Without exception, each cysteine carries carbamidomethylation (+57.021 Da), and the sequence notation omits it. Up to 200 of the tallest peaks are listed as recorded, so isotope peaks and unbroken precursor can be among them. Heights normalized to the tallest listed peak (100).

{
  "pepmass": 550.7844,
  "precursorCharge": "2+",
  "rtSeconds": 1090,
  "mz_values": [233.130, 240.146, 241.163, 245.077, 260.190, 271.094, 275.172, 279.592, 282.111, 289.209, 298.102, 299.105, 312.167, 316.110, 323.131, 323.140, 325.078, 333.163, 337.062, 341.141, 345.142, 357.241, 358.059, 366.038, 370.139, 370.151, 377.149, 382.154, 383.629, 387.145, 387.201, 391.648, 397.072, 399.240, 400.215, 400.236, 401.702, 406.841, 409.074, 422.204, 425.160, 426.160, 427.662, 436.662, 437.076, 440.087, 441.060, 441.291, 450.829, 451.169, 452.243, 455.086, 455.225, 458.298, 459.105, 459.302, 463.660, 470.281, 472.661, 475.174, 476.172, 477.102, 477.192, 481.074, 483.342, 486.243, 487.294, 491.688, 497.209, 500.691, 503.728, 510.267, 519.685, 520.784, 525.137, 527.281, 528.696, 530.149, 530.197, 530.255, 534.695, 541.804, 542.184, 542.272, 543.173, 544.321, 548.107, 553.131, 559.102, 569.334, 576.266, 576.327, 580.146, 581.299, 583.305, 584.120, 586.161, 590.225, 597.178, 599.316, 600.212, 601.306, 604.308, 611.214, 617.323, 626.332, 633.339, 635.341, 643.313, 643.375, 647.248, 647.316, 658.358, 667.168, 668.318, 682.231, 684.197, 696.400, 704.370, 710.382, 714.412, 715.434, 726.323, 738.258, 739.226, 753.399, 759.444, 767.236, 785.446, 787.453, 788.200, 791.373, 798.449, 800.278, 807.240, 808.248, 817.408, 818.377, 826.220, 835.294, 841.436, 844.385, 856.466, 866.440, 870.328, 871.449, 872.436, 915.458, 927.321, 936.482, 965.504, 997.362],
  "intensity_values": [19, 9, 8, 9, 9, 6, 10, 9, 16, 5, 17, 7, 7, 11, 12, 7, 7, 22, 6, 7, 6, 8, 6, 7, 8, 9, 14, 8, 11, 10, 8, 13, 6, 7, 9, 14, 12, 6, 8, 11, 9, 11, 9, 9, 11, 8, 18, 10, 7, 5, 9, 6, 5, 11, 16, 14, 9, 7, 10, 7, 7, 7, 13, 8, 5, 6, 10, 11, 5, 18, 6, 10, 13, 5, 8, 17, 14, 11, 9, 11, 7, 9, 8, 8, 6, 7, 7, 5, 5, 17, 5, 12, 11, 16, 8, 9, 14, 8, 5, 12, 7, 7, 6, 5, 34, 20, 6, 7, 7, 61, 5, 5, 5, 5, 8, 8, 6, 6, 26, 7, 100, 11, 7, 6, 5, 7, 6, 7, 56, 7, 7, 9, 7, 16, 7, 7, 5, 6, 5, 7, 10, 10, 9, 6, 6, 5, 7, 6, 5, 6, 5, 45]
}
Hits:
#1 EDAAAGQTPIK - 99%
Mods: none
Theoretical neutral mass: 1099.5510 Da
Cleavages seen: 5 of 10
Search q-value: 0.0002
Species: Caulobacter vibrioides
Stretches of unproven order: E1-D2, G6-Q7, T8-K11
Explained peaks: b2 = 245.077, b3-18 = 298.102, b3-18 iso1 = 299.105, b3 = 316.110, b4 = 387.145, y4 = 458.298, p-17^2 = 542.272, y5-17 = 569.334, y6 = 643.375, y7-18 = 696.400, y7 = 714.412, y8 = 785.446

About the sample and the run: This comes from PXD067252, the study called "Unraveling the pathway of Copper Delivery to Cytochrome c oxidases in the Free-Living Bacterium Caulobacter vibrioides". The sample under study is from Caulobacter vibrioides NA1000. The sample was digested using trypsin. Mass spectrometer: timsTOF Pro.